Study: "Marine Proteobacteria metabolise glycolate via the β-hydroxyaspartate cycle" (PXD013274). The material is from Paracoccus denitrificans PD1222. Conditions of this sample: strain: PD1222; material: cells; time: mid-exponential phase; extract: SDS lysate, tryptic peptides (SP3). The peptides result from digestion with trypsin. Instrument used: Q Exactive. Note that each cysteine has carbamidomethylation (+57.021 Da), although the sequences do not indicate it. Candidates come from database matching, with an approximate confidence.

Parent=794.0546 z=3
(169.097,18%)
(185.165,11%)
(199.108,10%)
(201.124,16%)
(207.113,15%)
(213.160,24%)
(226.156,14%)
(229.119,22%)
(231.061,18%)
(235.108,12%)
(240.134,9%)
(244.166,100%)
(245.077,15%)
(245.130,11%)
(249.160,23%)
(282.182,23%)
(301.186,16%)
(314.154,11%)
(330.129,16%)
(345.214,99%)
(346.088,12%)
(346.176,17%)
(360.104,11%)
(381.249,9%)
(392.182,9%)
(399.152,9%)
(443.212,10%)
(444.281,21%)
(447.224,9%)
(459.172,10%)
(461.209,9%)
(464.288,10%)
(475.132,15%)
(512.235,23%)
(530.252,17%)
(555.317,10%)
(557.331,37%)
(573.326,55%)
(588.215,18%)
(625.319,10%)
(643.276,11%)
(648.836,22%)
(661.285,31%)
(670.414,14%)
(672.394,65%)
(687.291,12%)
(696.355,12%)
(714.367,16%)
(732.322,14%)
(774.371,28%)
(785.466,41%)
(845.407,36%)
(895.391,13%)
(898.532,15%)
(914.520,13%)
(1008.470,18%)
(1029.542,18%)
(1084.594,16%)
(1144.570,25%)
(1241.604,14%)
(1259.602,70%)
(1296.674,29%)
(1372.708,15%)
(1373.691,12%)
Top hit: MSLEEAIAYIDDDELVEVTPK
Probability: 99%
Lower-ranked matches: none found
Mods: none | Elemental formula: C104H166N22O39S | Calculated monoisotopic mass: 2379.1403 Da | Precursor mass error: +0.7 ppm | Matched intensity: 63% | Source protein: Large ribosomal subunit assembly factor BipA (bipA, A1B997) | Organism: Paracoccus denitrificans | Precursor neutral mass: 2379.142 Da | Residues whose order the peaks leave open: M1-E4, E5-A6, E14-L15, P20-K21
Identified fragments:
(169.097,18%) [unknown]
(185.165,11%) [internal LV-CO]
(199.108,10%) [internal TP]
(201.124,16%) [internal SL]
(207.113,15%) [internal AY-CO]
(213.160,24%) [internal LV]
(226.156,14%) [y2-H2O]
(229.119,22%) [internal ID]
(231.061,18%) [internal DD]
(235.108,12%) [internal AY]
(240.134,9%) [unknown]
(244.166,100%) [y2]
(245.077,15%) [internal DE]
(245.130,11%) [unknown]
(249.160,23%) [unknown]
(282.182,23%) [unknown]
(301.186,16%) [unknown]
(314.154,11%) [b3-H2O]
(330.129,16%) [internal EEA]
(345.214,99%) [y3]
(346.088,12%) [internal DDD]
(346.176,17%) [unknown]
(360.104,11%) [internal DDE]
(381.249,9%) [unknown]
(392.182,9%) [internal YID]
(399.152,9%) [unknown]
(443.212,10%) [internal LEEA]
(444.281,21%) [y4]
(447.224,9%) [unknown]
(459.172,10%) [internal IDDD]
(461.209,9%) [b4]
(464.288,10%) [unknown]
(475.132,15%) [internal DDDE]
(512.235,23%) [unknown]
(530.252,17%) [unknown]
(555.317,10%) [y5-H2O]
(557.331,37%) [unknown]
(573.326,55%) [y5]
(588.215,18%) [unknown]
(625.319,10%) [unknown]
(643.276,11%) [b6-H2O]
(648.836,22%) [unknown]
(661.285,31%) [b6]
(670.414,14%) [unknown]
(672.394,65%) [y6]
(687.291,12%) [unknown]
(696.355,12%) [unknown]
(714.367,16%) [unknown]
(732.322,14%) [unknown]
(774.371,28%) [b7]
(785.466,41%) [unknown]
(845.407,36%) [b8]
(895.391,13%) [unknown]
(898.532,15%) [unknown]
(914.520,13%) [y8]
(1008.470,18%) [b9]
(1029.542,18%) [y9]
(1084.594,16%) [unknown]
(1144.570,25%) [y10]
(1241.604,14%) [unknown]
(1259.602,70%) [y11]
(1296.674,29%) [unknown]
(1372.708,15%) [unknown]
(1373.691,12%) [unknown]
Likely co-fragmented peptide: GSLPALVTPFTPDGELDLPALEK, 3+, precursor 794.09. Ions: y5 557.331, y6 670.414, y10 1084.594, y12 1296.674